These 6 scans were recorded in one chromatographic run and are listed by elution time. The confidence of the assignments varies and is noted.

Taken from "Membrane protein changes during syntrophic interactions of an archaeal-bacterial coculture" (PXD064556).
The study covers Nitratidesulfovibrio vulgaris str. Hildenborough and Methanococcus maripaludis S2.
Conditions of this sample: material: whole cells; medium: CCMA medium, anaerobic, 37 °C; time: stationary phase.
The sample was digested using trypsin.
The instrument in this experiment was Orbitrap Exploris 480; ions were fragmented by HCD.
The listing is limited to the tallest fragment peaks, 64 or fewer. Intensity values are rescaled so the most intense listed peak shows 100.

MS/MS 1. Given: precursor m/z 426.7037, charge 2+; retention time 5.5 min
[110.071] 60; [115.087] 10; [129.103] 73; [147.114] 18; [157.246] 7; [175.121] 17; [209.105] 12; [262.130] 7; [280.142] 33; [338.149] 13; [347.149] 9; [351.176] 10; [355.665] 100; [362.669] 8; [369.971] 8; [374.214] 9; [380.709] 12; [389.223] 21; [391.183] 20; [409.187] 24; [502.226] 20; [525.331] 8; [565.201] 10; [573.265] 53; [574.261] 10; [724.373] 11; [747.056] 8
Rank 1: unknown
Measured neutral mass: 851.393 Da

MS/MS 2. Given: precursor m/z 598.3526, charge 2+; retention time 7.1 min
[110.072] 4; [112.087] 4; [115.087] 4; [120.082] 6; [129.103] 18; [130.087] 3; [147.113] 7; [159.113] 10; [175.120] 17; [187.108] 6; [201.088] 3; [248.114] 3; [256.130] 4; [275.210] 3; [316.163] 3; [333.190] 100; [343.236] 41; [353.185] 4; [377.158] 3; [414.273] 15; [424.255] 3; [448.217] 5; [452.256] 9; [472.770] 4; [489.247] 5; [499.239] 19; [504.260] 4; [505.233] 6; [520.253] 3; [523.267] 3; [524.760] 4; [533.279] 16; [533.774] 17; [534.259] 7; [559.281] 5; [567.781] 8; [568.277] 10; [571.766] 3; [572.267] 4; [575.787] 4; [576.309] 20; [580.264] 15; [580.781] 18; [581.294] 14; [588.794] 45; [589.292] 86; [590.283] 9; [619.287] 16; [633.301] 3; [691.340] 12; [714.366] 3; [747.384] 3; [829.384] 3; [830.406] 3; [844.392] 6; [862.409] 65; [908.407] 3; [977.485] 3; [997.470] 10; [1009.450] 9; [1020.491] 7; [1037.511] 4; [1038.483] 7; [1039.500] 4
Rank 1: no reliable match
Measured neutral mass: 1194.691 Da

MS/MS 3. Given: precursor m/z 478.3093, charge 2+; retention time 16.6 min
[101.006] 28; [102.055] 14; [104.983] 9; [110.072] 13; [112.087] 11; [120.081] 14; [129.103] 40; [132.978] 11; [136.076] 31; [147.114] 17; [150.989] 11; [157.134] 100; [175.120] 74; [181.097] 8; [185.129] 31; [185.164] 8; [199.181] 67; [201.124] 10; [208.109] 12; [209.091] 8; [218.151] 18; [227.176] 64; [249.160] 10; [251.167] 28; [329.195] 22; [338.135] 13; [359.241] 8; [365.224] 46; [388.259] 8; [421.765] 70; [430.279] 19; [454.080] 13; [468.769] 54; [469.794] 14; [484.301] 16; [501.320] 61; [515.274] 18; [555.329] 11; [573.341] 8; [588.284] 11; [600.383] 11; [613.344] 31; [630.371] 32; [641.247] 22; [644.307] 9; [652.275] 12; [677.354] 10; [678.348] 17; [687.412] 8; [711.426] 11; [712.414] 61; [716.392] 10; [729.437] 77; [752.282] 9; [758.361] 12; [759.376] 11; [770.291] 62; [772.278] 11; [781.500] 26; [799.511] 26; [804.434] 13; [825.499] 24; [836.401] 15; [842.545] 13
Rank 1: ILVEGLRR
Confidence: good, 85%
Alternatives: none
Molecular formula: C42H78N14O11 | Precursor error: +6.9 ppm | Matched intensity: 43% | Taxon: Nitratidesulfovibrio vulgaris | Measured neutral mass: 954.604 Da
Labelled peaks: 175.120 (y1); 251.167 (y4(2+)); 630.371 (y5); 729.437 (y6); 365.224 (y6(2+)); 421.765 (y7(2+)); 227.176 (b2); 781.500 (b7); 484.301 (y4-17); 613.344 (y5-17); 711.426 (y6-18); 712.414 (y6-17); 825.499 (y7-17); 199.181 (a2); 469.794 (precursor-17(2+)); 102.055 (Imm-E); 112.087 (Imm-R-17)

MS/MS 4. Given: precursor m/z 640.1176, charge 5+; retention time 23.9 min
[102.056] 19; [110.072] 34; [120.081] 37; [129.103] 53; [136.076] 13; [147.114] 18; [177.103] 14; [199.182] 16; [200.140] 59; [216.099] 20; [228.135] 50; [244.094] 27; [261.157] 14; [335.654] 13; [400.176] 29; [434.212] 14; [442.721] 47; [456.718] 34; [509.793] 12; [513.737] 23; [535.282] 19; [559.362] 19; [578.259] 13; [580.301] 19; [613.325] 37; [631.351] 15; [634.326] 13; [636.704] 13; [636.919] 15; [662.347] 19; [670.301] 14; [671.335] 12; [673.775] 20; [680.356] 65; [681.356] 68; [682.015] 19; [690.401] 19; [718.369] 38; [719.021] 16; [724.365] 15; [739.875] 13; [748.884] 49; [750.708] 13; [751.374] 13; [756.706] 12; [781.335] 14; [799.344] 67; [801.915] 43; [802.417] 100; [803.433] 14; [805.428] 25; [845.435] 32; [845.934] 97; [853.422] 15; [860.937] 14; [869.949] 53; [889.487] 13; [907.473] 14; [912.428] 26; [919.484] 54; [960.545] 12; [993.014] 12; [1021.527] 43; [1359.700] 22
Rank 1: SKHMADEINEGFVEIHPEDAEKMGIKNK
Confidence: firm, 99%
Alternatives: none
Molecular formula: C137H218N38O46S2 | Precursor error: +5.9 ppm | Matched intensity: 64% | Taxon: Methanococcus maripaludis | Measured neutral mass: 3195.552 Da
Labelled peaks: 147.114 (y1); 261.157 (y2); 559.362 (y5); 690.401 (y6); 509.793 (y9(2+)); 1359.700 (y12); 680.356 (y12(2+)); 748.884 (y13(2+)); 805.428 (y14(2+)); 869.949 (y15(2+)); 580.301 (y15(3+)); 919.484 (y16(2+)); 613.325 (y16(3+)); 993.014 (y17(2+)); 662.347 (y17(3+)); 1021.527 (y18(2+)); 681.356 (y18(3+)); 724.365 (y19(3+)); 177.103 (b3(2+)); 670.301 (b6); 335.654 (b6(2+)); 799.344 (b7); 400.176 (b7(2+)); 912.428 (b8); 456.718 (b8(2+)); 513.737 (b9(2+)); 578.259 (b10(2+)); 129.103 (y1-18); 739.875 (y13-18(2+)); 860.937 (y15-18(2+)); 781.335 (b7-18); 200.140 (int(IN-28)); 216.099 (int(NE-28)); 228.135 (int(IN)); 244.094 (int(NE)); 102.056 (Imm-E); 110.072 (Imm-H); 120.081 (Imm-F)

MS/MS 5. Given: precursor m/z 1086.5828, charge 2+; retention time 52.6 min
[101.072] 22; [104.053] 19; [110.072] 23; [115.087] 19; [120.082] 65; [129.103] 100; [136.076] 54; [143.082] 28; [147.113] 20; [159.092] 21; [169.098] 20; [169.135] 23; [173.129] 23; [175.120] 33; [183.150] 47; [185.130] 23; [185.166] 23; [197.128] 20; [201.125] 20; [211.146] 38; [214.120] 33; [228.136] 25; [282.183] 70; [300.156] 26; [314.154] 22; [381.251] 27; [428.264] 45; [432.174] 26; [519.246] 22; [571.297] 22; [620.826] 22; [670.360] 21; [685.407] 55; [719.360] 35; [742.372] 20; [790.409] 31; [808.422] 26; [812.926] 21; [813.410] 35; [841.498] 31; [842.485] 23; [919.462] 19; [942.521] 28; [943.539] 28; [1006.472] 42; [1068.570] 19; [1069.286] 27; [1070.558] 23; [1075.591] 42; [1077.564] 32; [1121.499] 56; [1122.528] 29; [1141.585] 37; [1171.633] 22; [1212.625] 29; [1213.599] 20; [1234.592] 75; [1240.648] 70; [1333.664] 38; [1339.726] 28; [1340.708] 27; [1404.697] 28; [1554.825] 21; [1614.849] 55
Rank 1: unknown
Measured neutral mass: 2171.151 Da

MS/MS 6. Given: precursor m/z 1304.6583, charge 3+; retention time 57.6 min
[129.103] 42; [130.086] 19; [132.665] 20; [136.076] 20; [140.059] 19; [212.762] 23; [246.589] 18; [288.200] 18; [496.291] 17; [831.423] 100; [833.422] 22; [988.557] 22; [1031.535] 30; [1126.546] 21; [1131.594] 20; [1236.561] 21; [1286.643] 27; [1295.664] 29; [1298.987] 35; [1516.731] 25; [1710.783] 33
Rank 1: unassigned
Measured neutral mass: 3910.953 Da